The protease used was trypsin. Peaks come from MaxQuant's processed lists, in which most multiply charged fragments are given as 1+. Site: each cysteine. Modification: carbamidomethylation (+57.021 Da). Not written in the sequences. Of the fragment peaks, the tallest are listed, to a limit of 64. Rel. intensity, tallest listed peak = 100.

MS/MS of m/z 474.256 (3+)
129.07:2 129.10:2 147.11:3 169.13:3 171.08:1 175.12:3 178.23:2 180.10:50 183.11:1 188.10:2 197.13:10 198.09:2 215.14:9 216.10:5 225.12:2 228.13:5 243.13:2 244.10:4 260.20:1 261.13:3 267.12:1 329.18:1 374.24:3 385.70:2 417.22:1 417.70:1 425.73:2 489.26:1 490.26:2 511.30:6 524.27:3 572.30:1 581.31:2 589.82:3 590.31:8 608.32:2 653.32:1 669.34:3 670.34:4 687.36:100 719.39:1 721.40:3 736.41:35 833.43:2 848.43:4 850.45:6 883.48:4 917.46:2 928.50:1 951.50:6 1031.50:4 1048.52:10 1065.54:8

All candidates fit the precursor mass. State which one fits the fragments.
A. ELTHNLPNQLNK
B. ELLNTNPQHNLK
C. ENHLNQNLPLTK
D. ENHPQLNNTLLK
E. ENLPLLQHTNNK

ELLNTNPQHNLK, candidate B.

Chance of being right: 0.99
Ion assignments: y1 = 147.11; y2 = 260.20; y3 = 374.24; y4 = 511.30; y6 = 736.41; y7 = 850.45; y7++ = 425.73; y8 = 951.50; y9 = 1065.54; y10++ = 589.82; b2 = 243.13; b9++ = 524.27; y1-H2O = 129.10; y6-NH3 = 719.39; y7-NH3 = 833.43; y7-NH3++ = 417.22; y9-NH3 = 1048.52; y10-NH3++ = 581.31; b2-H2O = 225.12; a2 = 215.14; internal-LNT = 329.18; internal-PQHNL = 590.31